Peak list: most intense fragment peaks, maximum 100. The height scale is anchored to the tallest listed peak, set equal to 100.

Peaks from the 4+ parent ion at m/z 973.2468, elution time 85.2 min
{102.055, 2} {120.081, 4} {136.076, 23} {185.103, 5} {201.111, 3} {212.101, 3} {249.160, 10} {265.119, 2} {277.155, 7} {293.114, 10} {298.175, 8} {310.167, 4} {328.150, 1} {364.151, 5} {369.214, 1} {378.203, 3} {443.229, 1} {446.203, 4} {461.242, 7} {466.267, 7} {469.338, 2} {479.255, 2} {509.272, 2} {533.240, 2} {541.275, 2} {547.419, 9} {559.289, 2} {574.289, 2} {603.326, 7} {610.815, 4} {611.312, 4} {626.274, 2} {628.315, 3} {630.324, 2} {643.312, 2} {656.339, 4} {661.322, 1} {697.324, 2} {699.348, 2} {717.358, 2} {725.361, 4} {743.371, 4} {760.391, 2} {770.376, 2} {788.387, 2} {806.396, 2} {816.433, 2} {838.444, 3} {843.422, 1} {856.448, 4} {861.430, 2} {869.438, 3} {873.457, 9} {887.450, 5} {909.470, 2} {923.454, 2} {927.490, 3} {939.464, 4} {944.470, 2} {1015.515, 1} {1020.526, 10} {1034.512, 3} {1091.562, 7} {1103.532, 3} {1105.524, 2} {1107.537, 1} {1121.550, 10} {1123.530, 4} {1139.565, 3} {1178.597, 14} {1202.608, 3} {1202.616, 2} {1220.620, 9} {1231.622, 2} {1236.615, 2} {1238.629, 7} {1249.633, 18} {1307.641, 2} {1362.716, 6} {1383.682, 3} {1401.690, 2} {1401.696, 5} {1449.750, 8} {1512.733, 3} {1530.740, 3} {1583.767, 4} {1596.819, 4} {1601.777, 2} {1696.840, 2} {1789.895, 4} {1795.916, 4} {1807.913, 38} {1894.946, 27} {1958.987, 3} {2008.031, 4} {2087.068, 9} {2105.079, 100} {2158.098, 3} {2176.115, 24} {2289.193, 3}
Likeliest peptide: LYTTPETVFSVYEALAPISPNFSIASAFGNVHGVYK
Conf.: near certain
PTMs: none; Chemical formula: C183H269N41O53; Theoretical neutral mass: 3888.9614 Da; Precursor mass error: -0.9 ppm; Bond coverage: 25 of 35; Observed mass: 3888.958 Da; Residues whose order the peaks leave open: L1-Y2, P5-T7, V8-S10, P20-N21, N30-V31, G33-K36
Identified fragments: 102.055 -> immonium E, 120.081 -> immonium F, 136.076 -> immonium Y, 212.101 -> PN internal, 249.160 -> a2, 265.119 -> YT internal, 277.155 -> b2, 293.114 -> YE internal, 298.175 -> PIS internal, 328.150 -> TPE internal, 364.151 -> YEA internal, 369.214 -> APIS internal, 378.203 -> b3, 446.203 -> SPNF internal, 461.242 -> b4-H2O, 466.267 -> y4, 479.255 -> b4, 509.272 -> PISPN internal, 559.289 -> PNFSI internal, 574.289 -> PETVF internal, 603.326 -> y5, 630.324 -> PNFSIA internal, 656.339 -> PISPNF internal, 661.322 -> PETVFS internal, 788.387 -> b7-H2O, 806.396 -> b7, 816.433 -> y7, 873.457 -> y8, 887.450 -> b8-H2O, 939.464 -> y18-NH3++, 1020.526 -> y9, 1034.512 -> b9-H2O, 1091.562 -> y10, 1121.550 -> b10-H2O, 1139.565 -> b10, 1178.597 -> y11, 1220.620 -> b11-H2O, 1231.622 -> y12-H2O, 1238.629 -> b11, 1249.633 -> y12, 1362.716 -> y13, 1383.682 -> b12-H2O, 1401.696 -> b12, 1449.750 -> y14, 1512.733 -> b13-H2O, 1530.740 -> b13, 1583.767 -> b14-H2O, 1596.819 -> y15, 1601.777 -> b14, 1696.840 -> b15-H2O, 1789.895 -> y17-H2O, 1807.913 -> y17, 1894.946 -> y18, 2008.031 -> y19, 2087.068 -> y20-H2O, 2105.079 -> y20, 2158.098 -> y21-H2O, 2176.115 -> y21, 2289.193 -> y22

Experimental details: The proteins underwent trypsin digestion.